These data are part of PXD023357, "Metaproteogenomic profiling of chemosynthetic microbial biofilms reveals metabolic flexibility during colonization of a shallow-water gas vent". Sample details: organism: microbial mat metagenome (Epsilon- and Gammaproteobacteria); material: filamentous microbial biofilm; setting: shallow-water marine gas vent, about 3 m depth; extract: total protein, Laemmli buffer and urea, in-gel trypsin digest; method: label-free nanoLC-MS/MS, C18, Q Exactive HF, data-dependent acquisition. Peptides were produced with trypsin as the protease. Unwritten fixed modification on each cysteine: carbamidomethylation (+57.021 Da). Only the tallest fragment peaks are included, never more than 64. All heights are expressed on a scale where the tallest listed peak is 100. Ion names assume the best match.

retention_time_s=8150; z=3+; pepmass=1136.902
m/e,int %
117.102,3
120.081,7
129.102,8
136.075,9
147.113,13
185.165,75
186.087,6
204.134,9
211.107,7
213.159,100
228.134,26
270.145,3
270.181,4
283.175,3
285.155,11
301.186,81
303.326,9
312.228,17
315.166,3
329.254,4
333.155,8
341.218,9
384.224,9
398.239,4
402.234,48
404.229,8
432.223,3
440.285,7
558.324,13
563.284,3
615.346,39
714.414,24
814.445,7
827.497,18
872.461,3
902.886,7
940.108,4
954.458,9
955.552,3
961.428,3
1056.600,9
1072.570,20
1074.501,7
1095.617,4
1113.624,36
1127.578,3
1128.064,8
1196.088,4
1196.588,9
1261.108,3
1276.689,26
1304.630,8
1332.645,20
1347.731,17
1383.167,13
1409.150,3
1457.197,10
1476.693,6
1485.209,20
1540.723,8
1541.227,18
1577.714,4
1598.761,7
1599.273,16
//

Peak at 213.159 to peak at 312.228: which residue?
Delta = 99.069; match: valine (V) (residue mass 99.068).

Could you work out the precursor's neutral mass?
Neutral mass = 3 × (m/z − 1.00728) = 3407.684 Da.

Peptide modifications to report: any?
No reportable modification.

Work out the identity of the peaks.
  120.081 immonium F
  129.102 y1-H2O
  136.075 immonium Y
  147.113 y1
  185.165 a2
  186.087 internal-QG
  204.134 y2
  213.159 b2
  228.134 internal-VQ
  270.181 internal-IVG
  283.175 y3-H2O
  285.155 internal-VQG
  301.186 y3
  312.228 b3
  315.166 internal-GGVT
  333.155 internal-QGF
  341.218 internal-IVQ
  384.224 y4-H2O
  398.239 internal-IVQG
  402.234 y4
  432.223 internal-VQGF
  440.285 b4
  558.324 y6
  615.346 y7
  714.414 y8
  827.497 y9
  955.552 y10
  1056.600 y11
  1095.617 y12-H2O
  1113.624 y12
  1196.088 y23^2
  1196.588 y23^2 M+1
  1276.689 y13
  1332.645 y26^2
  1347.731 y14
  1383.167 y27^2
  1476.693 y29-NH3^2
  1485.209 y29^2
  1540.723 y30-NH3^2
  1541.227 y30-NH3^2 M+1
  1598.761 y31^2
  1599.273 y31^2 M+1

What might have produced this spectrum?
{"VIVQGFTGSEGTFHAEQCLAYGTQIVGGVTPGK": "almost certain"}

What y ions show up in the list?
y1, y2, y3, y4, y6, y7, y8, y9, y10, y11, y12, y13, y14, y23, y26, y27, y29 and y31.